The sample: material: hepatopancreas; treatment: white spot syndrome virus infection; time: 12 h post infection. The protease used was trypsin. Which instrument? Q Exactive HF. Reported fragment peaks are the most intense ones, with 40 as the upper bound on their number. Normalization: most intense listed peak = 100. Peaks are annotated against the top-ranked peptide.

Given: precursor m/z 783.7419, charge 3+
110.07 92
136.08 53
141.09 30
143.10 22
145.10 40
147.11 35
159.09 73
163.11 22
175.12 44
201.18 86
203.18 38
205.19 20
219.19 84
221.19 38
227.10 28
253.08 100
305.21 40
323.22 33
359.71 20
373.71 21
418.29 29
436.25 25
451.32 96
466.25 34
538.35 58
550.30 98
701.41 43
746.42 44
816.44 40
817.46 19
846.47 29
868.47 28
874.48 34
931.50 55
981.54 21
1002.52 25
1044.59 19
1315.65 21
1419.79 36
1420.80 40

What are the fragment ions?
imm(Y) = 136.08; imm(W) = 159.09; b(1) = 436.25; y(1) = 451.32; y(2) = 538.35; b(2) = 550.30; y(3) = 701.41; b(4) = 746.42; y(4) = 816.44; a(5) = 846.47; b(5) = 874.48; b(6) = 931.50; y(5) = 1002.52; b(7) = 1044.59

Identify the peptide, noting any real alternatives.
{"(+304.21)-MNPVQGISSEWDYSK(+304.21)": "very high"}

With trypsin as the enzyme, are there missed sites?
No site was missed.

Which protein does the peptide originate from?
Cytochrome c oxidase subunit 4 (C7M84_021591, A0A423U8F6), residues 159 to 173; the same sequence is also encoded elsewhere (other genes: 1).

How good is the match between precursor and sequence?
The deviation from the calculated m/z of 783.7383 is +4.5 ppm.